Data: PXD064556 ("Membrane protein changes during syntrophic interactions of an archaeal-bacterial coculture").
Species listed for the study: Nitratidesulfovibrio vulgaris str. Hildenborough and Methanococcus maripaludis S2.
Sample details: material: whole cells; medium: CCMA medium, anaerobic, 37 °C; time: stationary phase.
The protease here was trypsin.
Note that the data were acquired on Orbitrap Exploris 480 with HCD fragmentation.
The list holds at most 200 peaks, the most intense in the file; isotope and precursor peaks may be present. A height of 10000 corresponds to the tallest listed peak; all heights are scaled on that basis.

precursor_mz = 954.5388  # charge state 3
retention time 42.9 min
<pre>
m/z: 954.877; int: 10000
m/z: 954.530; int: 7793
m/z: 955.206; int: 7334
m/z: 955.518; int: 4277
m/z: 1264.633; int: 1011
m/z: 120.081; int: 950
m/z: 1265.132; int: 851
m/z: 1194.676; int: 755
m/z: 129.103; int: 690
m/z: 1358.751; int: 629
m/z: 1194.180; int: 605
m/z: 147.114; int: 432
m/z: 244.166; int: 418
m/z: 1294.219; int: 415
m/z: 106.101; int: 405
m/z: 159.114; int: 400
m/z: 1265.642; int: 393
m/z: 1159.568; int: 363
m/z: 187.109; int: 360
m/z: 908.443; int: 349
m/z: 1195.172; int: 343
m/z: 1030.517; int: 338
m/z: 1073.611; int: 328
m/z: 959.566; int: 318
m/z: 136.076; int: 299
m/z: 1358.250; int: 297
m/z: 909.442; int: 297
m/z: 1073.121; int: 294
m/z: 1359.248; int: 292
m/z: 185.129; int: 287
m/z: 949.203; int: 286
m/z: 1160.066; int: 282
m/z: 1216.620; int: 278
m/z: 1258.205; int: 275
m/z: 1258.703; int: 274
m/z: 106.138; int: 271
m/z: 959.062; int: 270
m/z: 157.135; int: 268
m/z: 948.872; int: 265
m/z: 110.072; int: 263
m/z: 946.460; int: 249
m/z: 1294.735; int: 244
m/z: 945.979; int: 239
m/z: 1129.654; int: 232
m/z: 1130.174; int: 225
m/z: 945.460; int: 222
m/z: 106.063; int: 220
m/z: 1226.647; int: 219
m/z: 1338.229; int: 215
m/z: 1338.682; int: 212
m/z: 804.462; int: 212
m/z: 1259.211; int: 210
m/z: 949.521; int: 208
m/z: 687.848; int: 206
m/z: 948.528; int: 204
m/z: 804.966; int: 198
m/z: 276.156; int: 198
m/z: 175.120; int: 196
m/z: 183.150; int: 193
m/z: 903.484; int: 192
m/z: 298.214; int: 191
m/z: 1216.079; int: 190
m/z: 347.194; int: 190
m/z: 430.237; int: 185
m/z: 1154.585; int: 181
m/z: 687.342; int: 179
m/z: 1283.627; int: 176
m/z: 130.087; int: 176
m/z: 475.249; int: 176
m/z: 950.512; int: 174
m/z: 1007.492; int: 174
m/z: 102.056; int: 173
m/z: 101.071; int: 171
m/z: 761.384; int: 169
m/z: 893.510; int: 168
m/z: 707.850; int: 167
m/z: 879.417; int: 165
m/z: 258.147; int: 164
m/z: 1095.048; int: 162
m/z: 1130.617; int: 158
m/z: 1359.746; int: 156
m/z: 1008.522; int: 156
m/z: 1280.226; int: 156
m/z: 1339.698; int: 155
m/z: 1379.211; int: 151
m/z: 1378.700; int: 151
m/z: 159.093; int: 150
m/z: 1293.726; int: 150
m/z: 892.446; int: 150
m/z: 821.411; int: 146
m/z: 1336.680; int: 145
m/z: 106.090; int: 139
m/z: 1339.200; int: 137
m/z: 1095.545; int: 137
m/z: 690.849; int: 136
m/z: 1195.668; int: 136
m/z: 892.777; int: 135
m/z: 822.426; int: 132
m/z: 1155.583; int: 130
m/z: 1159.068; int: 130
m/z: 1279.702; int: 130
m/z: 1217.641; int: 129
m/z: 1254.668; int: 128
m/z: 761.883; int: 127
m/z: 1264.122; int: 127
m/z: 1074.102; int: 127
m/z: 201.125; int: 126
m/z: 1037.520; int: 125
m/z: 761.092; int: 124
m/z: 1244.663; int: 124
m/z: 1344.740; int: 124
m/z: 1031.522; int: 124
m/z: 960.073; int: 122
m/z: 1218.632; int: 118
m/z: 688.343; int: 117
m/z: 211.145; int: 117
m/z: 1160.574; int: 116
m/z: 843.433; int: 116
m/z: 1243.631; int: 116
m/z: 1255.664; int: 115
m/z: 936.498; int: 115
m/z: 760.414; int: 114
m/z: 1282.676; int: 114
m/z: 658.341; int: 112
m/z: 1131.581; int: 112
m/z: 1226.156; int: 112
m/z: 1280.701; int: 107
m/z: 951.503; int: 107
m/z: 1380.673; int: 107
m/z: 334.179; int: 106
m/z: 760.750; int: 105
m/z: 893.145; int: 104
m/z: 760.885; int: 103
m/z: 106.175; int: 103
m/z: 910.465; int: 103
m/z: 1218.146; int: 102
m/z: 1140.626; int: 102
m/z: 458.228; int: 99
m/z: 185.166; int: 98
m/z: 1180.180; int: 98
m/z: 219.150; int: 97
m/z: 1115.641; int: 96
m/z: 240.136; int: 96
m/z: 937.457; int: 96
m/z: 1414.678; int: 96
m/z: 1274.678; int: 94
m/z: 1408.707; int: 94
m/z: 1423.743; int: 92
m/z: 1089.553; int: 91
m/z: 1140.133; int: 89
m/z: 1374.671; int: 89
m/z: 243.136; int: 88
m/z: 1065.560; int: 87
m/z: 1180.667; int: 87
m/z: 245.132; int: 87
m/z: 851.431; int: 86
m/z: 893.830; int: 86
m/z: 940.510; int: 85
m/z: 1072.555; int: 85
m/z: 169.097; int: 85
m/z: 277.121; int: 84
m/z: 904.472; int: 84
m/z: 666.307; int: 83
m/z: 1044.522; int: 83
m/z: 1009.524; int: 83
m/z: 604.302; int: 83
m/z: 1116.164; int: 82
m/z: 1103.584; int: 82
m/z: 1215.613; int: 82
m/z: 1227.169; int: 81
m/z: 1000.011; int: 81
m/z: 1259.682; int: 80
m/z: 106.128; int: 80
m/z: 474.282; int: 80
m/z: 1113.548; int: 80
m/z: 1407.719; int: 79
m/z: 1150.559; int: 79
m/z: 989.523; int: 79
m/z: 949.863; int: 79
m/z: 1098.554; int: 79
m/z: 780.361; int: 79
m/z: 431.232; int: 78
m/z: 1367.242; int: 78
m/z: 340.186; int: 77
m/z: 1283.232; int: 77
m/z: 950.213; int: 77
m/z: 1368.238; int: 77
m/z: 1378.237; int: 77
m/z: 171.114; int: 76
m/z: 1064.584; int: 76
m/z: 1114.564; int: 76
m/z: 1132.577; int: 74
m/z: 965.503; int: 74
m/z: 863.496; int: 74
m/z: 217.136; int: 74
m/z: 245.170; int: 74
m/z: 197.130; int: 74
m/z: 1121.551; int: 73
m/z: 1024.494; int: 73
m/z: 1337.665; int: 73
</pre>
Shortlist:
1. ALLLGDEEERLVLRPVLPMLEQAEK (confidence 90%)
Elemental formula: C127H217N33O39S | Theoretical neutral mass: 2860.5732 Da | Precursor mass error: +7.5 ppm | Intensity explained: 29% | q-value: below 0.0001 | Organism: Nitratidesulfovibrio vulgaris | Observed mass: 2860.595 Da | Order not shown by the fragments: A1-L2, G5-D6, E7-R14, P15-L17, P18-M19
Ions assigned: Imm-Q 101.071, Imm-E 102.056, y1-H2O 129.103, y1-NH3 130.087, y1 147.114, a2 157.135, b2 185.129, y2-H2O 258.147, y2 276.156, b3 298.214, y3 347.194, y4-NH3 458.228, y4 475.249, y5 604.302, b14++ 804.462, b14++ 13C 804.966, b16-H2O++ 893.510, precursor-H2O+++ 948.528, precursor+++ 954.530, b17++ 959.062, b17++ 13C 959.566, b17++ 13C2 960.073, b19++ 1073.121, b20++ 1129.654, y19++ 1140.133, y19++ 13C 1140.626, b21++ 1194.180, b21++ 13C 1194.676, b21++ 13C2 1195.172, b21++ 13C3 1195.668, y21-NH3++ 1217.641, y21-NH3++ 13C 1218.146, y21++ 1226.156, y11 1254.668, y11 13C 1255.664, b22++ 1258.205, b22++ 13C 1258.703, b22++ 13C2 1259.211, b23++ 1293.726, b23++ 13C 1294.219, b24++ 1358.250, b24++ 13C 1358.751, b24++ 13C2 1359.248, b24++ 13C3 1359.746